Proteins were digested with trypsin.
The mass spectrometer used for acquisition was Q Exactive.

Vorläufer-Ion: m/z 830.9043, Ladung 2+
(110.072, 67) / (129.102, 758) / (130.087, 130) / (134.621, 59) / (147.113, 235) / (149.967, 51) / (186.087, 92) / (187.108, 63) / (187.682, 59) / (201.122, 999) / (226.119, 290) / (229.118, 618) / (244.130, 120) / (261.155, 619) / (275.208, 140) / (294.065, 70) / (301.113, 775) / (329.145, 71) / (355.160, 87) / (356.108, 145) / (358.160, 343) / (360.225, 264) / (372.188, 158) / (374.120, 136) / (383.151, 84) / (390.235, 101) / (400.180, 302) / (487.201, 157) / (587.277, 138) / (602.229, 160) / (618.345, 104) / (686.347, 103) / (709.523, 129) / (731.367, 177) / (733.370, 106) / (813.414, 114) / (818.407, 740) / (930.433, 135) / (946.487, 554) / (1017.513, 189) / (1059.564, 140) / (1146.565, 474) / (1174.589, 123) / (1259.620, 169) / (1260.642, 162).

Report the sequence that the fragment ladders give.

The precursor m/z of 830.9043 at charge 2+ translates to a neutral mass of 1659.794 Da.

y series, read from the C-terminus, starting from water plus a proton (19.018):
y1 147.113: +128.095 = K
y2 261.155: +114.042 = N
y3 360.225: +99.070 = V
y(n) 731.367: +371.142 = residues left unassigned
y(n) 818.407: +87.040 = S
y(n) 946.487: +128.080 = K
y(n) 1059.564: +113.077 = L/I
y(n) 1174.589: +115.025 = D
What remains between the final y ion and the whole peptide (MH+)? 486.21 = residues left unassigned

Stepping through the b ions from the N-terminus, beginning from a proton (1.007):
b2 229.118: +228.111 = maybe D + L/I, or E + V, or M + P; order not shown
b3 358.160: +129.042 = E
b4 487.201: +129.041 = E
b5 602.229: +115.028 = D
b(n) 930.433: +328.204 = residues left unassigned

So far the sequence reads (228.111 Da)EEDLKS(371.142 Da)VNK, with masses in place of the unread parts. Leu and Ile weigh the same, so both are written L.

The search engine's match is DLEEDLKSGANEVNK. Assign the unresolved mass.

DL weighs 228.111, for the gap of 228.111.
GANE weighs 371.144, for the gap of 371.142.
The whole peptide comes to 1659.795 Da, against 1659.794 measured.

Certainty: near certain, 99%
What each peak is: y1 (147.113), y2 (261.155), y3 (360.225), y7 (731.367), y8 (818.407), y9 (946.487), y10 (1059.564), y11 (1174.589), b2 (229.118), b3 (358.160), b4 (487.201), b5 (602.229), b8 (930.433), y1-H2O (129.102), y1-NH3 (130.087), y2-NH3 (244.130), a2 (201.122), int AN (186.087), int EED-H2O (356.108), int EED (374.120)